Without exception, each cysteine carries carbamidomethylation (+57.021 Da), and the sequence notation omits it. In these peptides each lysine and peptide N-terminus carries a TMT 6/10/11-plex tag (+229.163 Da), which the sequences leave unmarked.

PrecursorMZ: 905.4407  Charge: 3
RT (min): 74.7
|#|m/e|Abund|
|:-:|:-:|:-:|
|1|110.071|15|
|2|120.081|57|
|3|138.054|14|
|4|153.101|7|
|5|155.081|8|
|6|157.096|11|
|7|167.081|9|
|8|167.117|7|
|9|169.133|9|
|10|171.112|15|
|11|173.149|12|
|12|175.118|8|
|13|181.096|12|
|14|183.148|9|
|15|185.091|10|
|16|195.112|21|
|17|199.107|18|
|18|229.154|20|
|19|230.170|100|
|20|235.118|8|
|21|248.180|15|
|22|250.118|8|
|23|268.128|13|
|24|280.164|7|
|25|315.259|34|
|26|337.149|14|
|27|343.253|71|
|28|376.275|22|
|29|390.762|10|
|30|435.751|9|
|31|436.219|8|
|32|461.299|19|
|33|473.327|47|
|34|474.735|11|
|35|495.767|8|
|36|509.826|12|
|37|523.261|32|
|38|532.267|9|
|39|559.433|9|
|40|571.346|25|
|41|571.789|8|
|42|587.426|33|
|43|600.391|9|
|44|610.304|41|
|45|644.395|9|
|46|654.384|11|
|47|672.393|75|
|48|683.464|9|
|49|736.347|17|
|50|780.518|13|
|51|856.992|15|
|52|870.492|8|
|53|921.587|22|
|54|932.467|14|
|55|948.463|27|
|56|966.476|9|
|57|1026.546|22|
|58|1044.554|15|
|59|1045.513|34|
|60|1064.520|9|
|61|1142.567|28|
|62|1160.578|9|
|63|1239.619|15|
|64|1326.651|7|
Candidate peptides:
  IPMTPTSSFVSPPPPTAS(+79.97)PHSNR [80%]
  IPMTPTSSFVSPPPPT(+79.97)ASPHSNR [10%]
Localization is not certain.
Source protein: Interferon regulatory factor 2-binding protein 2 (IRF2BP2, Q7Z5L9) | Species: Homo sapiens
Matched peaks for the leading candidate:
110.07  immonium H
120.08  immonium F
157.10  internal SP-CO
167.08  internal SP-H2O
167.12  internal PP-CO
171.11  internal TP-CO
175.12  y(1)
181.10  internal TP-H2O
185.09  internal SP
195.11  internal PP
199.11  internal TP
230.17  cleaved tag
235.12  internal PH
315.26  a(1)
343.25  b(1)
474.74  y(9)-H3PO4²⁺
523.26  y(10)-H3PO4²⁺
571.35  b(3)
571.79  y(11)-H3PO4²⁺
610.30  y(5)
644.40  a(4)
654.38  b(4)-H2O
672.39  b(4)
870.49  b(6)
948.46  y(9)-H3PO4
1026.55  b(8)-H2O
1044.55  b(8)
1045.51  y(10)-H3PO4
1142.57  y(11)-H3PO4
1239.62  y(12)-H3PO4
1326.65  y(13)-H3PO4

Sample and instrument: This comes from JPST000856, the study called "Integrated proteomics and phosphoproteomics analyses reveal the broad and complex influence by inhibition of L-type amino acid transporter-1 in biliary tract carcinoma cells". The sample comes from Homo sapiens. Recorded for this sample: strain: HuCCT1; material: biliary tract cancer cells; extract: IMAC phosphopeptide enrichment. The proteins had been digested by trypsin. The mass spectrometer was Q Exactive.